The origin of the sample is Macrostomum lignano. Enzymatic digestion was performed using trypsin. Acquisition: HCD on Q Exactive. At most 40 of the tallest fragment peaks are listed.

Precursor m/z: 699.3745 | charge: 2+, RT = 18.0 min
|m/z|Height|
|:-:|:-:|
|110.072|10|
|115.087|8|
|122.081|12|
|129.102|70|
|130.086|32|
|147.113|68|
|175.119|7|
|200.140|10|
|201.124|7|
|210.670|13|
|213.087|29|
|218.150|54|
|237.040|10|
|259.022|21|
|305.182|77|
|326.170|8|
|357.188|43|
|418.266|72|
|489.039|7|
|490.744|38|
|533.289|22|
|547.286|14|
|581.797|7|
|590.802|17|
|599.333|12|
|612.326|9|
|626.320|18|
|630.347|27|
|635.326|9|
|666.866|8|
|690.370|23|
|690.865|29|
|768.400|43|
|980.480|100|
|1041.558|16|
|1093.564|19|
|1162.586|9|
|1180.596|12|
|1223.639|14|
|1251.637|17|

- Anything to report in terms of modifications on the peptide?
  No, none to report.

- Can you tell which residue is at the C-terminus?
  Lysine, symbol K.

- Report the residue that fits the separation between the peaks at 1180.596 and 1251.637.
  A difference of 71.041 is observed; it matches alanine (A), residue mass 71.037.

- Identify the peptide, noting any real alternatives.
  * AERPKGEPDISAK: confident

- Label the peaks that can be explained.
  y1-H2O 129.102
y1-NH3 130.086
y1 147.113
y2-H2O 200.140
y2-NH3 201.124
int. PD 213.087
y2 218.150
y3 305.182
int. PDI 326.170
b3 357.188
y4 418.266
b9++ 490.744
y5 533.289
b10++ 547.286
b11-H2O++ 581.797
b11++ 590.802
y11++ 599.333
b12++ 626.320
y6 630.347
precursor-H2O++ 690.370
precursor-NH3++ 690.865
b7 768.400
b9 980.480
y10 1041.558
b10 1093.564
b11-H2O 1162.586
b11 1180.596
a12 1223.639
b12 1251.637

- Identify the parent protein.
  Reticulocalbin-3 (BOX15_Mlig024316g1, A0A267GP25), residues 24 to 36.

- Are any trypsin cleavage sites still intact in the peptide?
  1 found, after K5.

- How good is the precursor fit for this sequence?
  The calculated value is m/z 699.3728, and the resulting error is +2.4 ppm.